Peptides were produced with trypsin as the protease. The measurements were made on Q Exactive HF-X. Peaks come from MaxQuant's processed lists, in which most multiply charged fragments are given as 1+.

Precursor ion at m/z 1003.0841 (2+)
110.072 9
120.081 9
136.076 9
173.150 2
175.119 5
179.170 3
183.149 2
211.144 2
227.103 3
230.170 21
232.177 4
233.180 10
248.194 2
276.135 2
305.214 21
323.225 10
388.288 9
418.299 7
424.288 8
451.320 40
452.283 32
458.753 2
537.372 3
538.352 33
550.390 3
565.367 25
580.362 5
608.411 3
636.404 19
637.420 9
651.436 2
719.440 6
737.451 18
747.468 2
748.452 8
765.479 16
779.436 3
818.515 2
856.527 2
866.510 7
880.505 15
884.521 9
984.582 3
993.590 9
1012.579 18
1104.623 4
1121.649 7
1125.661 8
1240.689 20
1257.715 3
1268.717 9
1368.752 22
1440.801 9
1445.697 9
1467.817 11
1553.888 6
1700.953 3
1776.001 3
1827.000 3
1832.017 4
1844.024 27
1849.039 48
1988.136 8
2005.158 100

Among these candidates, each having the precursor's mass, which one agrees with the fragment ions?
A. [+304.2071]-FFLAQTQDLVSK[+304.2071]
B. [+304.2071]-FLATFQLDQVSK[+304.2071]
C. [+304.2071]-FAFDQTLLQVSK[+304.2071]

Answer: B
Series b and y, matched ions: 9 for A, 20 for B and 9 for C.

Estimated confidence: 99%
Fragment assignments: y1 = 451.320; y2 = 538.352; y3 = 637.420; y4 = 765.479; y5 = 880.505; y6 = 993.590; y7 = 1121.649; y8 = 1268.717; y10 = 1440.801; y11 = 1553.888; b1 = 452.283; b2 = 565.367; b3 = 636.404; b4 = 737.451; b5 = 884.521; b6 = 1012.579; b7 = 1125.661; b8 = 1240.689; b9 = 1368.752; b10 = 1467.817; y4-H2O = 747.468; y4-NH3 = 748.452; y7-NH3 = 1104.623; b4-H2O = 719.440; b5-H2O = 866.510; a1 = 424.288; a2 = 537.372; a3 = 608.411; a5 = 856.527; a6 = 984.582; p = 2005.158; internal FQ = 276.135; immonium F = 120.081; tag ion = 305.214